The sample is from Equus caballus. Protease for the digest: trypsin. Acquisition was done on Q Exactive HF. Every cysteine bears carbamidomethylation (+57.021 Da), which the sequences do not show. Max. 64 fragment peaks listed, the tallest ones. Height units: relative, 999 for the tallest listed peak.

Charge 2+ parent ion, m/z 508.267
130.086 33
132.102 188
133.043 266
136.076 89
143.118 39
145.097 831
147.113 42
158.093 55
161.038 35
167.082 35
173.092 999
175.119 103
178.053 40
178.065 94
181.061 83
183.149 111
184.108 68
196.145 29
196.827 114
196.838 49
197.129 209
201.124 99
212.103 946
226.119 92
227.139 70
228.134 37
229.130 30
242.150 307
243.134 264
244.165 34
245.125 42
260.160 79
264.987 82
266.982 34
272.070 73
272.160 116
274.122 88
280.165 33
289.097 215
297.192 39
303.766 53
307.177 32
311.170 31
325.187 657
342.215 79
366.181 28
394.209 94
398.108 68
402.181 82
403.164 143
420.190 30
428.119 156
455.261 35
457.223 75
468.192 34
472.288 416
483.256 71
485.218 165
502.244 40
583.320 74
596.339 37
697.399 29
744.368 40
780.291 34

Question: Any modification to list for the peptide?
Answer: No reportable modification.

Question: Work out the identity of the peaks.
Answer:
173.09  b2
145.10  a2
325.19  internal-PNL
242.15  y2-18
133.04  imm(C(cam))
243.13  y2-17
132.10  y1
485.22  internal-PNLC
403.16  y3-17
272.16  b3
402.18  y3-18
260.16  y2
483.26  b5
744.37  y6
596.34  b6
455.26  a5
244.17  a3
311.17  internal-VPN
420.19  y3

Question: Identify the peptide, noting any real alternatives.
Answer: TAVPNLCQL
P(correct): 99%

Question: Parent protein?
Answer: Serotransferrin (TF, P27425), residues 181 to 189; number of other genes with the same peptide: 1.